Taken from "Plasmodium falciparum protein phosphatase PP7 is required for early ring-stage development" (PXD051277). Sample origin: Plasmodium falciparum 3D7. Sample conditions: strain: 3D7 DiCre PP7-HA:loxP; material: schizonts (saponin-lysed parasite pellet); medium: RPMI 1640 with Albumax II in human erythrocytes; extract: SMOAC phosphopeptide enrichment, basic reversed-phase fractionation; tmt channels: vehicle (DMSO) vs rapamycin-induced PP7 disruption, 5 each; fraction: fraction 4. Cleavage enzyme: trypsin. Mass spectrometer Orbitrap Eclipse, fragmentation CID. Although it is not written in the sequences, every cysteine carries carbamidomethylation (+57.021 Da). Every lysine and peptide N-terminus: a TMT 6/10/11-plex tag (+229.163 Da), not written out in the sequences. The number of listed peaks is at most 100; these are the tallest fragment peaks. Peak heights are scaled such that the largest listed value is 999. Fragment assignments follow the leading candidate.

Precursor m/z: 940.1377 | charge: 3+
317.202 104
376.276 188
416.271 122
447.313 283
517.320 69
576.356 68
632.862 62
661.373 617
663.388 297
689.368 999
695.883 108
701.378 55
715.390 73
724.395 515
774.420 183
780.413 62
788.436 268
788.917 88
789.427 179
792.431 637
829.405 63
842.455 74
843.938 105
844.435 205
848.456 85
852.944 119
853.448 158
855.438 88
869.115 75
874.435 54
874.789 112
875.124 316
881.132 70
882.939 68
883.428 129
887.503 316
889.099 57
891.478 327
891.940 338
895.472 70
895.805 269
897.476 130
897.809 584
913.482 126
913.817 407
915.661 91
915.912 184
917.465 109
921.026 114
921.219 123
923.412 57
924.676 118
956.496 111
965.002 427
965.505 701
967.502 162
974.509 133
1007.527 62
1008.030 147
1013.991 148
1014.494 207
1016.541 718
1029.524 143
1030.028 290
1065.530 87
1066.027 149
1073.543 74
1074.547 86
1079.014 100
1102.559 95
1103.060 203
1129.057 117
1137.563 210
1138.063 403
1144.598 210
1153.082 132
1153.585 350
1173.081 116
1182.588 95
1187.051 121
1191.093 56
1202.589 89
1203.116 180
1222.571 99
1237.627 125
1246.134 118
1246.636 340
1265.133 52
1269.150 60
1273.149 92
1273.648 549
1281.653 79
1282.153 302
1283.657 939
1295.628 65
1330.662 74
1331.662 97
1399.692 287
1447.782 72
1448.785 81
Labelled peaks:
mz,ion
317.20,b1
376.28,y1
416.27,b2
447.31,y2
517.32,b3
576.36,y3
632.86,y7²⁺
661.37,y8²⁺
663.39,y4
689.37,b5
695.88,y9-H3PO4²⁺
724.40,y10-H3PO4²⁺
774.42,y5-H2O
788.44,b6
788.92,y11-H3PO4²⁺
792.43,y5
852.94,y12-H3PO4²⁺
853.45,y12-H3PO4²⁺ isotope
887.50,b7
917.47,y13-H3PO4²⁺
965.00,b15-H3PO4²⁺
965.51,b15-H3PO4²⁺ isotope
1013.99,b15²⁺
1014.49,b15²⁺ isotope
1016.54,b8
1029.52,b16-H3PO4²⁺
1030.03,b16-H3PO4²⁺ isotope
1065.53,y15²⁺
1066.03,y15²⁺ isotope
1102.56,y17-H3PO4²⁺
1103.06,y17-H3PO4²⁺ isotope
1137.56,b18-H3PO4²⁺
1138.06,b18-H3PO4²⁺ isotope
1144.60,b9
1153.08,y18-H3PO4²⁺
1153.59,y18-H3PO4²⁺ isotope
1173.08,b19-H3PO4²⁺
1273.65,b10
1330.66,b11
1331.66,b11 isotope
1399.69,b12-H3PO4
1447.78,y10-H3PO4
1448.79,y10-H3PO4 isotope
Peptide call: SVTGDVVEQEGS(+79.97)GKDESEAK
Chance of being right: 99%
PTMs: phosphorylation on S12
Elemental formula: C106[13C]12H196N26[15N]3O47P
Monoisotopic mass: 2817.3890 Da
Precursor error: +0.8 ppm
Bond coverage: 17 of 19
Protein match: Antigen 332, DBL-like protein (PF3D7_1149000, Q8IHN4)
Location: 4755-4774
Measured neutral mass: 2817.391 Da